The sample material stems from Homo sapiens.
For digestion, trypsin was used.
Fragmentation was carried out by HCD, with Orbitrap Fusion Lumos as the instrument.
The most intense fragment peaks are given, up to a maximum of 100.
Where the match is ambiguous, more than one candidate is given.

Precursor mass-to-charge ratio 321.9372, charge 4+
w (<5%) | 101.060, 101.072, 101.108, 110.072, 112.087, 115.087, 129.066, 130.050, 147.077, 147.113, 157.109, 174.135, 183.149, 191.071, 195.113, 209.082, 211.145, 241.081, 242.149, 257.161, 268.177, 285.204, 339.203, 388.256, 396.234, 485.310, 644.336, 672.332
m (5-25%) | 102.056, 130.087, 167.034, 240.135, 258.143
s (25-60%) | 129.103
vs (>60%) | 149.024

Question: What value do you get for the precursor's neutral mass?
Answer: Using (m/z − 1.00728) × 4, the mass is 1283.720 Da.

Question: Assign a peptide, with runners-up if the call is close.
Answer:
1) RKEEEKPLQK	firm, 99%

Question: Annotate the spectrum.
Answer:
mz,ion
129.103,y1-H2O
102.056,imm. E
130.087,y1-NH3
258.143,y2-NH3
485.310,y4
147.113,y1
257.161,y2-H2O
285.204,b2
112.087,imm. R-NH3
268.177,b2-NH3
388.256,y3
672.332,b5
101.072,imm. Q
101.108,imm. K
644.336,a5
396.234,b3-H2O

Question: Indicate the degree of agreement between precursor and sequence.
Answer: The deviation from the calculated m/z of 321.9372 is 0.0 ppm.

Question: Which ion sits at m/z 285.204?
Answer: Peak at m/z 285.204, assigned b2: the first 2 residues (RK), charge 1+.